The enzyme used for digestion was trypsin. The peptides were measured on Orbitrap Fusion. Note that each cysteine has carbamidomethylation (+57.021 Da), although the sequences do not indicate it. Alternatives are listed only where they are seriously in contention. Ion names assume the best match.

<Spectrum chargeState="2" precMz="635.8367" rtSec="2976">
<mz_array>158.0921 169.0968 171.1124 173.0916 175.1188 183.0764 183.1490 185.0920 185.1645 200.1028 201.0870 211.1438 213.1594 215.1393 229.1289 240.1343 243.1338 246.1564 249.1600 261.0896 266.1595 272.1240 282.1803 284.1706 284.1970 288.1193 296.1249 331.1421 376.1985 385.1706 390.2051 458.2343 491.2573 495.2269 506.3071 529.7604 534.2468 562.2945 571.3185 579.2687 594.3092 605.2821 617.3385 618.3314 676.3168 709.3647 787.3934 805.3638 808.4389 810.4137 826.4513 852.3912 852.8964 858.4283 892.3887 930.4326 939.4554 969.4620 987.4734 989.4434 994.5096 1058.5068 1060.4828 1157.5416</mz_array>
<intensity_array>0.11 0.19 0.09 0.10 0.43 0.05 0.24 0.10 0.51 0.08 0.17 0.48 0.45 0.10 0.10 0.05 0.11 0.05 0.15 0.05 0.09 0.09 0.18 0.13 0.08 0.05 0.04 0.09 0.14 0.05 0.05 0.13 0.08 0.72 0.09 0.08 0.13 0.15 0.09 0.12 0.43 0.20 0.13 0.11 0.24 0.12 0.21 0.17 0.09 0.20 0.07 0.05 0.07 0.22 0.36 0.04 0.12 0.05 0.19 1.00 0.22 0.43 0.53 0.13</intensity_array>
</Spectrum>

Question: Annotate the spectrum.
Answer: 284.1706 y2+ | 458.2343 y4+ | 787.3934 y7+ | 858.4283 y8+ | 987.4734 y9+ | 1058.5068 y10+ | 529.7604 y10++ | 213.1594 b2+ | 284.1970 b3+ | 266.1595 y2-H2O+ | 969.4620 y9-H2O+ | 185.1645 a2+ | 272.1240 int AEA | 288.1193 int EAS

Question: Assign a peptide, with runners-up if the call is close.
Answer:
1. VLAEASEISSHK | almost certain
Probably co-isolated: VACETFATTNR/2 at m/z 635.30, with 171.1124 b2+ | 175.1188 y1+ | 331.1421 b3+ | 491.2573 y4+ | 562.2945 y5+ | 709.3647 y6+ | 810.4137 y7+ | 939.4554 y8+